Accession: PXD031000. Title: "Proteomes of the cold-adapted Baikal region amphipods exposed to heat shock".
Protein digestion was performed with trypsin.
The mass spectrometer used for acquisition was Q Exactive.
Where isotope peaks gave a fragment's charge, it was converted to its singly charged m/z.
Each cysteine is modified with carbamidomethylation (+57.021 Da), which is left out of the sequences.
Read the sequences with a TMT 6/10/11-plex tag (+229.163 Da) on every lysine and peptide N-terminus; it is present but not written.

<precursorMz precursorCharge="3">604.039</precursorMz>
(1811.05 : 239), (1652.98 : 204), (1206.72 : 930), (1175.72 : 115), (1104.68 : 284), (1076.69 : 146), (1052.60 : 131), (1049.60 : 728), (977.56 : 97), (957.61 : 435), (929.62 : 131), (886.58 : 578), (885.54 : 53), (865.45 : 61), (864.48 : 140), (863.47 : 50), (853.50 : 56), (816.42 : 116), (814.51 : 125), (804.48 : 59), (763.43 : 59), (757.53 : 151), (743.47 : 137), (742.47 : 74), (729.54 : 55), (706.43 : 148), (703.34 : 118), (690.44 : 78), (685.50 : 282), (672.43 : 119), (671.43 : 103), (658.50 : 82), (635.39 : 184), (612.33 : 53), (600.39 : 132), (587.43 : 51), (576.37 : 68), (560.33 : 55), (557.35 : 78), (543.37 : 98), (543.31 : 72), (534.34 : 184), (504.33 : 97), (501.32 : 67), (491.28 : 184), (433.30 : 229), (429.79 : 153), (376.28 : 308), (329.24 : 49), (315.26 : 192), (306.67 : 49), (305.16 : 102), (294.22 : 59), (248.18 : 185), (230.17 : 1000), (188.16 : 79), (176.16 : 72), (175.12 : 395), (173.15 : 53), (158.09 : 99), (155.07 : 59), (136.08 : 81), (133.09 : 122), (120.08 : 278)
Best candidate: KVAEAFVSSGK
Conf.: 99%
Chemical formula: C74[13C]12H143N16[15N]3O22
Neutral mass: 1809.095 Da
Order not shown by the fragments: V2-A3, V7-S9
Peak identities: {"120.08": "Imm-F", "230.17": "intact tag", "294.22": "b(1)(2+)", "376.28": "y(1)", "433.30": "y(2)", "587.43": "b(1)", "658.50": "a(2)", "706.43": "y(5)", "729.54": "a(3)", "757.53": "b(3)", "853.50": "y(6)", "886.58": "b(4)", "929.62": "a(5)", "957.61": "b(5)", "1076.69": "a(6)", "1104.68": "b(6)"}